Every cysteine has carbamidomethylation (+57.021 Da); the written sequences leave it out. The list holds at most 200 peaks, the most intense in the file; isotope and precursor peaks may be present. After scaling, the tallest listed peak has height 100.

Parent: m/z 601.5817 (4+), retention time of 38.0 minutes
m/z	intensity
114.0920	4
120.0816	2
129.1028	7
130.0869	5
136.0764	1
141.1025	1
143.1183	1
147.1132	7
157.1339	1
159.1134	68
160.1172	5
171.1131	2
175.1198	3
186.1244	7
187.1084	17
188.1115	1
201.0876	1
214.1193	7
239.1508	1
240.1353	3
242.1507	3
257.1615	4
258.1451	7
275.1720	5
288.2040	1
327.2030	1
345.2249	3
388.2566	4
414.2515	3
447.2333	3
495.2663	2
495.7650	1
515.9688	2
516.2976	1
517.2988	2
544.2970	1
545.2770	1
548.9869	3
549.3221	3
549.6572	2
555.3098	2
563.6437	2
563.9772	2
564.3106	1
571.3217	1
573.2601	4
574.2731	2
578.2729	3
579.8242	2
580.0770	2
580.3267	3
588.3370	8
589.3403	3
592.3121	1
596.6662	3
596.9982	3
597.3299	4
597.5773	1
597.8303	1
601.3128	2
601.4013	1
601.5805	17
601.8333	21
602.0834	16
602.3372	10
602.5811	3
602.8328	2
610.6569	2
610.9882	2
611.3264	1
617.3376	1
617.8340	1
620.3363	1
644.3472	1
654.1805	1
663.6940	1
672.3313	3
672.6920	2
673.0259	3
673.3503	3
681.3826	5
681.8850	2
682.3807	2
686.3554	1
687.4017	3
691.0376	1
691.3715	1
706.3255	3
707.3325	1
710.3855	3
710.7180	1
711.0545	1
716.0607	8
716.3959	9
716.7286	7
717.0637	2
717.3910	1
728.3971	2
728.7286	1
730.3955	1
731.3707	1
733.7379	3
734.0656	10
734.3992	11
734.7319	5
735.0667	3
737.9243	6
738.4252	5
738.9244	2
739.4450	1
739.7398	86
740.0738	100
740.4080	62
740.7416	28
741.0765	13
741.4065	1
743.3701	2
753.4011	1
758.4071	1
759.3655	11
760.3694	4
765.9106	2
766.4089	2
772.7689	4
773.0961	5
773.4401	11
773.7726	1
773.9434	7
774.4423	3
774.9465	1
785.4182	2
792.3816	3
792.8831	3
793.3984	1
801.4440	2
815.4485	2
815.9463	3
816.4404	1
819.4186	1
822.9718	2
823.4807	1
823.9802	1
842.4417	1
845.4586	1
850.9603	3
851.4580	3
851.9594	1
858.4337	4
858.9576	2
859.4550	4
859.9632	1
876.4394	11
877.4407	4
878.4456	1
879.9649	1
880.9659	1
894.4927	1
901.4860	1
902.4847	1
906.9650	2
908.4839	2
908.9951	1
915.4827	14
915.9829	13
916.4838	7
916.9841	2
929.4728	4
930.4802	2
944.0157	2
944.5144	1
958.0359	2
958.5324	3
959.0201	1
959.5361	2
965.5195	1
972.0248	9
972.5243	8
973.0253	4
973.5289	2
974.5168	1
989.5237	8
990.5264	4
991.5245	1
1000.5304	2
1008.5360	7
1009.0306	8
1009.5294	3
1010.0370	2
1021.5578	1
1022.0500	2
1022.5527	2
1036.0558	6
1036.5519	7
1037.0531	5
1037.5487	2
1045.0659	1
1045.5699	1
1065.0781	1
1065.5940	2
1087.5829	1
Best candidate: SVASREEVAIKRENFVAEIQK
Reliability: very strong, 99%
Competing matches: -
Mass error: +2.5 ppm
Share of listed intensity explained: 67%
Protein match: Histidine--tRNA ligase, mitochondrial (HARS2, P49590)
Protein's organism: Homo sapiens
Explained peaks:
147.1132,y1
275.1720,y2
388.2566,y3
517.2988,y4
588.3370,y5
687.4017,y6
617.3376,y10++
681.3826,y11++
737.9243,y12++
773.4401,y13++
515.9688,y13+++
822.9718,y14++
548.9869,y14+++
716.0607,y18+++
739.7398,y19+++
772.7689,y20+++
579.8242,y20++++
187.1084,b2
258.1451,b3
759.3655,b7
858.4337,b8
929.4728,b9
728.3971,b13++
785.4182,b14++
858.9576,b15++
908.4839,b16++
944.0157,b17++
1008.5360,b18++
672.6920,b18+++
1065.0781,b19++
710.3855,b19+++
129.1028,y1-H2O
130.0869,y1-NH3
257.1615,y2-H2O
1021.5578,y17-NH3++
240.1353,b3-H2O
159.1134,a2
731.3707,a7
597.3299,p-NH3++++
601.5805,p++++
143.1183,internal-VA-CO
171.1131,internal-VA
201.0876,internal-AE
242.1507,internal-IQ
120.0816,F immonium
160.1172,a2 13C
188.1115,b2 13C
549.3221,y14+++ 13C
549.6572,y14+++ 13C2
580.0770,y20++++ 13C
580.3267,y20++++ 13C2
589.3403,y5 13C
597.5773,p-NH3++++ 13C
597.8303,p-NH3++++ 13C2
601.8333,p++++ 13C
602.0834,p++++ 13C2
602.3372,p++++ 13C3
617.8340,y10++ 13C
673.0259,b18+++ 13C
681.8850,y11++ 13C
682.3807,y11++ 13C2
710.7180,b19+++ 13C
711.0545,b19+++ 13C2
716.3959,y18+++ 13C
716.7286,y18+++ 13C2
717.0637,y18+++ 13C3
738.4252,y12++ 13C
738.9244,y12++ 13C2
740.0738,y19+++ 13C
740.4080,y19+++ 13C2
740.7416,y19+++ 13C3
760.3694,b7 13C
773.9434,y13++ 13C
774.4423,y13++ 13C2
774.9465,y13++ 13C3
823.4807,y14++ 13C
823.9802,y14++ 13C2
859.4550,b15++ 13C
859.9632,b15++ 13C2
930.4802,b9 13C
944.5144,b17++ 13C
1009.0306,b18++ 13C
1009.5294,b18++ 13C2
1010.0370,b18++ 13C3

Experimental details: The sample originates from Homo sapiens. Cleaved with trypsin. MS2 fragmentation method: HCD.